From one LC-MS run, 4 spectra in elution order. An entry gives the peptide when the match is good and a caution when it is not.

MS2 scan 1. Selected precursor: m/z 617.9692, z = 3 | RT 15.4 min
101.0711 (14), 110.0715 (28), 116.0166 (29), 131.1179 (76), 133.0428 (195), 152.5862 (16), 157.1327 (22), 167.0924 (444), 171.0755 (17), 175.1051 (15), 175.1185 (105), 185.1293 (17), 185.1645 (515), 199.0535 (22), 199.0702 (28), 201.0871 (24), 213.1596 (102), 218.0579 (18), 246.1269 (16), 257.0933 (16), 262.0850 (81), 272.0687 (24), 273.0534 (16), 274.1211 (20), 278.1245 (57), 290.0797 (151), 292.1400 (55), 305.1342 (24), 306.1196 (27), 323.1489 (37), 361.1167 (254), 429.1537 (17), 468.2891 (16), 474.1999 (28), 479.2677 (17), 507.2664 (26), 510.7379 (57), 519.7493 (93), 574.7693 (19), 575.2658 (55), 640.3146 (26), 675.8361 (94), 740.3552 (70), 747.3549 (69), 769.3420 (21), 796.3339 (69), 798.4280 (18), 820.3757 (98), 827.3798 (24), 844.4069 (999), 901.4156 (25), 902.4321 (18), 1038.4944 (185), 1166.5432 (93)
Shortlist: {"VLC(cam)EALQH(cam)PGC(cam)NIQR": 0.75}
Interpreted peaks:
101.0711  imm. Q
110.0715  imm. H
133.0428  imm. C(cam)
157.1327  AL-CO internal
175.1185  y1
185.1293  AL internal
185.1645  a2
201.0871  EA internal
213.1596  b2
218.0579  GC(cam) internal
246.1269  LC(cam)-CO internal
262.0850  C(cam)E-CO internal
272.0687  C(cam)E-H2O internal
274.1211  LC(cam) internal
290.0797  C(cam)E internal
292.1400  H(cam)P internal
361.1167  C(cam)EA internal
429.1537  PGC(cam)N internal
474.1999  LC(cam)EA internal
507.2664  ALQH(cam) internal
519.7493  y8++
575.2658  y9-NH3++
640.3146  y10++
675.8361  y11++
740.3552  y12++
747.3549  y6
820.3757  y13++
827.3798  y7-NH3
844.4069  y7
1038.4944  y8
1166.5432  y9

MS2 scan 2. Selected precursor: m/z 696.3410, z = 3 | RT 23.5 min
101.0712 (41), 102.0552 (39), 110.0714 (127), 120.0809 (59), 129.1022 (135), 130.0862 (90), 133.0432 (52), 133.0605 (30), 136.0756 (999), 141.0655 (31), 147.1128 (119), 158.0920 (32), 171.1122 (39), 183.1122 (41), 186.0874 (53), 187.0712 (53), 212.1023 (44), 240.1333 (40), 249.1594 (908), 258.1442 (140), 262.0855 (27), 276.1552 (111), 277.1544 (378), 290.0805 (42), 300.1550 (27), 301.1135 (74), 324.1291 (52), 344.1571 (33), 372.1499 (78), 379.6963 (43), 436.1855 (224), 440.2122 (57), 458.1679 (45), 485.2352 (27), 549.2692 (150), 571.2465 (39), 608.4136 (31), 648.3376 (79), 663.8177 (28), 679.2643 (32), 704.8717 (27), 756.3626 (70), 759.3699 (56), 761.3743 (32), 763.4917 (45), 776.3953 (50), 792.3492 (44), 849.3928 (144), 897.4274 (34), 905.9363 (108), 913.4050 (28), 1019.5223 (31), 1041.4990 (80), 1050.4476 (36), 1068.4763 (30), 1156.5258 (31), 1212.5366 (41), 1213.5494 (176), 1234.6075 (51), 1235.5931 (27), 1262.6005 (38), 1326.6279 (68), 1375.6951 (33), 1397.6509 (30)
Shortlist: {"LYIGENALGDSGVQVLC(cam)EK with a sodium ion in place of a proton (+21.982 Da) (unlocalised)": 0.90}
Interpreted peaks:
101.0712  imm. Q
102.0552  imm. E
129.1022  y1-H2O
130.0862  y1-NH3
133.0432  imm. C(cam)
136.0756  imm. Y
147.1128  y1
158.0920  NA-CO internal
171.1122  IG internal
186.0874  NA internal
187.0712  GE internal
249.1594  a2
258.1442  y2-H2O
262.0855  C(cam)E-CO internal
276.1552  y2
277.1544  b2
290.0805  C(cam)E internal
300.1550  IGE internal
301.1135  GEN internal
372.1499  GENA internal
379.6963  y6-H2O++
436.1855  y3
549.2692  y4
648.3376  y5
663.8177  y12++
756.3626  y14++
759.3699  y6-NH3
761.3743  b7
776.3953  y6
849.3928  y16++
897.4274  y17-NH3++
905.9363  y17++
1019.5223  y9
1156.5258  y10
1212.5366  b12
1213.5494  y11
1326.6279  y12
1397.6509  y13

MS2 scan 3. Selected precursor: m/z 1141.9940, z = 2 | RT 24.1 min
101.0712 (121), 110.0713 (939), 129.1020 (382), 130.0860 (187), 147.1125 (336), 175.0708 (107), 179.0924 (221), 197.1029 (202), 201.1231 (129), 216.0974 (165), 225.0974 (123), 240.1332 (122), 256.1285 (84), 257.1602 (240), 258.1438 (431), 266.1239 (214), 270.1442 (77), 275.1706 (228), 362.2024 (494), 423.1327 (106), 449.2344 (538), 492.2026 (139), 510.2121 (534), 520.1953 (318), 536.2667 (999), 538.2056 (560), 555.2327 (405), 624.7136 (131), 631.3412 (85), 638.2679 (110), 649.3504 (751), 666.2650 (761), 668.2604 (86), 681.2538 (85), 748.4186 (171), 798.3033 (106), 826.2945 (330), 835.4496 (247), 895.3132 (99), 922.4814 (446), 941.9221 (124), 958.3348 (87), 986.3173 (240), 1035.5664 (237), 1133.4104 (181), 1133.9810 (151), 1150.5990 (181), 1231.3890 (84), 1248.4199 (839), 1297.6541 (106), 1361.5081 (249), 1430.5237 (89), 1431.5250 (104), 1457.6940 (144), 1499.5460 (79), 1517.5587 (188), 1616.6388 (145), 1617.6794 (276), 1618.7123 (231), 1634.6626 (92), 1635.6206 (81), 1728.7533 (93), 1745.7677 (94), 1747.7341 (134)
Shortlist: {"C(pyrocam)GLSHQC(cam)C(cam)FDISSVLSSSQK": 0.70}
Interpreted peaks:
101.0712  imm. Q
110.0713  imm. H
129.1020  y1-H2O
130.0860  y1-NH3
147.1125  y1
175.0708  SS internal
197.1029  SH-CO internal
201.1231  LS internal
216.0974  SQ internal
225.0974  SH internal
257.1602  y2-H2O
258.1438  y2-NH3
266.1239  HQ internal
275.1706  y2
362.2024  y3
423.1327  C(cam)FD internal
449.2344  y4
510.2121  a5
520.1953  b5-H2O
536.2667  y5
538.2056  b5
624.7136  b10++
631.3412  y6-H2O
638.2679  a6
649.3504  y6
666.2650  b6
681.2538  b11++
748.4186  y7
798.3033  a7
826.2945  b7
835.4496  y8
922.4814  y9
941.9221  y16++
958.3348  a8
986.3173  b8
1035.5664  y10
1150.5990  y11
1231.3890  b10-NH3
1248.4199  b10
1297.6541  y12
1361.5081  b11
1430.5237  b12-H2O
1431.5250  b12-H2O M+1
1457.6940  y13
1517.5587  b13-H2O
1616.6388  b14-H2O
1728.7533  y15-NH3
1745.7677  y15
1747.7341  b15

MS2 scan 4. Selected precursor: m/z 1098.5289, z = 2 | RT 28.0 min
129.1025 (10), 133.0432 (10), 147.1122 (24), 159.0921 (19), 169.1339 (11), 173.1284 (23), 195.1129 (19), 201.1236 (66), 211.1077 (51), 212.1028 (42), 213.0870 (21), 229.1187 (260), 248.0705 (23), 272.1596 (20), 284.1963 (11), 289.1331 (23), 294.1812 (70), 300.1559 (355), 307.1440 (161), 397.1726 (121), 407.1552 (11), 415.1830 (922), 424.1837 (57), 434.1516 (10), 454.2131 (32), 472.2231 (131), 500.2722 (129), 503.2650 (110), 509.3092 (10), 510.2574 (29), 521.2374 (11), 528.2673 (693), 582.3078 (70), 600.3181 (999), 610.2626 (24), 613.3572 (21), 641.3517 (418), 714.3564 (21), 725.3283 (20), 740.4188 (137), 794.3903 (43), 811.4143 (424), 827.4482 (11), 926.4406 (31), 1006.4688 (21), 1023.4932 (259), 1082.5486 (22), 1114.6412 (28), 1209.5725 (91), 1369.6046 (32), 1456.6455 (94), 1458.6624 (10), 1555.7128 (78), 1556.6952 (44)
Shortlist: {"(fo)-SLADLIVSC(cam)WPDPNPPVC(cam)K": 0.90}
Precursor error: +1.9 ppm; Residues whose order the peaks leave open: S1-L2, P16-V17
Interpreted peaks:
129.1025  y1-H2O
133.0432  imm. C(cam)
147.1122  y1
159.0921  imm. W
195.1129  PP internal
201.1236  a2
211.1077  b2-H2O
212.1028  PN internal
213.0870  PD internal
229.1187  b2
248.0705  SC(cam) internal
272.1596  a3
289.1331  y2-H2O
294.1812  PPV internal
300.1559  b3
307.1440  y2
397.1726  b4-H2O
415.1830  b4
424.1837  PDPN internal
434.1516  SC(cam)W internal
454.2131  PPVC(cam) internal
500.2722  a5
503.2650  y4
510.2574  b5-H2O
521.2374  PDPNP internal
528.2673  b5
600.3181  y5
613.3572  a6
641.3517  b6
714.3564  y6
740.4188  b7
794.3903  y7-NH3
811.4143  y7
827.4482  b8
926.4406  y8
1006.4688  y9-NH3
1023.4932  y9
1209.5725  y10
1369.6046  y11
1456.6455  y12
1555.7128  y13

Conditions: The sample under study is from Mus musculus. Cleaved with trypsin. Instrument: Q Exactive HF (fragmentation by HCD).